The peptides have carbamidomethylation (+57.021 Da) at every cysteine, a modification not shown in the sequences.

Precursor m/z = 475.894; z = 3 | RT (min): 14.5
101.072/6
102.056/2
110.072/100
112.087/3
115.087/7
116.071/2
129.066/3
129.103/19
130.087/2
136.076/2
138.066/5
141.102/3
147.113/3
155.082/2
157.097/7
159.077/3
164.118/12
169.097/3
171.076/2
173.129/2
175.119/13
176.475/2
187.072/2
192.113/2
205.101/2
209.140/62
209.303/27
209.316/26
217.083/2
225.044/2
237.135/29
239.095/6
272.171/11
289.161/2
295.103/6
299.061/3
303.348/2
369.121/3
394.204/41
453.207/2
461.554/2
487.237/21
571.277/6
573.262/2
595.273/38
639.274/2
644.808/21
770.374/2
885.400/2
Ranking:
1. HVTDADAQCRPR - near certain, 99%
Elemental formula: C56H92N22O20S
Monoisotopic mass: 1424.6579 Da
Explained intensity: 69%
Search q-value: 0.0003
Measured neutral mass: 1424.660 Da
Residues whose order the peaks leave open: T3-D4, A5-D6, A7-R10
What each peak is:
- y1, 175.119
- y2, 272.171
- y6^2+, 394.204
- y8^2+, 487.237
- y10^2+, 595.273
- y11^2+, 644.808
- b2, 237.135
- b4, 453.207
- b6, 639.274
- y4-NH3, 571.277
- y6-NH3, 770.374
- y7-NH3, 885.400
- a2, 209.140
- int. DA-CO, 159.077
- int. DA, 187.072
- int. TD, 217.083
- imm Q, 101.072
- imm H, 110.072
- imm R-NH3, 112.087

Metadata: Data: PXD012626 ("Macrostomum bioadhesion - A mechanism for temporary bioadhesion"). Origin (species): Macrostomum lignano. Footprint, tail tissue or PNA pull-down proteins reduced (DTT), alkylated (iodoacetamide), digested with trypsin, chymotrypsin, V8, LysC or LysN, ZipTip C18 cleanup; nano-HPLC C18 column coupled to Q Exactive. Experimental condition: strain: DV1; material: tail tissue; extract: deglycosylated. Proteolysis: trypsin. Instrument: Q Exactive; fragmentation: HCD.